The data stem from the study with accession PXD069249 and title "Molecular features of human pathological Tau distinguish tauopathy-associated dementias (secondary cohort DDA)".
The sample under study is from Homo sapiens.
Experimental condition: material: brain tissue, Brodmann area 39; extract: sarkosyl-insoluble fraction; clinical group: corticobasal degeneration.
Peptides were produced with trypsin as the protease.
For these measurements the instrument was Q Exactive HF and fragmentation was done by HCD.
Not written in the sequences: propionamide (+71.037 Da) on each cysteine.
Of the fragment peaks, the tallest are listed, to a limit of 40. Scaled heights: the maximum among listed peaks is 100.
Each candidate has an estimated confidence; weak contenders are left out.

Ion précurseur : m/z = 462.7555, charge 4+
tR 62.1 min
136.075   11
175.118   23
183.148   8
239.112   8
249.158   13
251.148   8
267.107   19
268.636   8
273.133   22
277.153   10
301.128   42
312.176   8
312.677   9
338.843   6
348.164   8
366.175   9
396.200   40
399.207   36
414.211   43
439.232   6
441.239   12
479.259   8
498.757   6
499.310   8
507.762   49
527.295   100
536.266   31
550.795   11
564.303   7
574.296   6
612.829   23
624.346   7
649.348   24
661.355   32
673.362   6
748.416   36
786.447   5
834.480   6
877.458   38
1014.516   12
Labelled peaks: 136.08 immonium Y; 175.12 y1; 239.11 int HE-CO; 249.16 int YL-CO; 251.15 int IH; 267.11 int HE; 268.64 y4(2+); 273.13 a2; 277.15 int YL; 301.13 b2; 312.18 y2; 312.68 b5(2+); 338.84 y8(3+); 348.16 int HEV-H2O; 366.18 int HEV; 396.20 b3-H2O; 399.21 y3; 414.21 b3; 439.23 y7(2+); 441.24 y11(3+); 479.26 int IHEV; 498.76 y8-H2O(2+); 507.76 y8(2+); 527.30 b4; 536.27 y4; 550.80 b9(2+); 564.30 y9(2+); 574.30 int PPIHE; 612.83 y10(2+); 624.35 b5; 649.35 y5; 661.36 y11(2+); 673.36 int PPIHEV; 748.42 y6; 834.48 b7; 877.46 y7; 1014.52 y8
Peptide call: HYLLPPIHEVIHSHR
P(correct): 99%
Modified residues: none
Chemical formula: C86H130N26O20
Monoisotopic mass: 1846.9955 Da
Share of listed intensity explained: 97%
Bond coverage: 13 of 14
Protein: Hyaluronan and proteoglycan link protein 2 (HAPLN2, Q9GZV7)
Organism: Homo sapiens
Order not fixed by the main ion series: H1-Y2